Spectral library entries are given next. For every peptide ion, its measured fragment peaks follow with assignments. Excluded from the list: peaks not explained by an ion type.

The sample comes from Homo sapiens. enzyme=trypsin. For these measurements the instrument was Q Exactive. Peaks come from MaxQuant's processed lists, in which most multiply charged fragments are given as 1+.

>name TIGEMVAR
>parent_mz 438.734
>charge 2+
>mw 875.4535
#Product m/z,I(rel),annotation
187.145,100,a2
662.330,74,y6
175.120,65,y1
215.139,15,b2
476.267,12,y4
158.093,9,y1-NH3
318.113,7,internal GEM
143.118,6,internal IG-CO
244.166,4,a3
104.053,4,Imm-M
102.056,4,Imm-E
112.087,3,Imm-R-NH3
187.072,3,internal GE
605.306,3,y5
229.133,3,y2-NH3
197.129,2,b2-H2O
171.114,2,internal IG
345.226,2,y3
159.077,2,internal GE-CO
246.158,2,y2
Conf.: 99%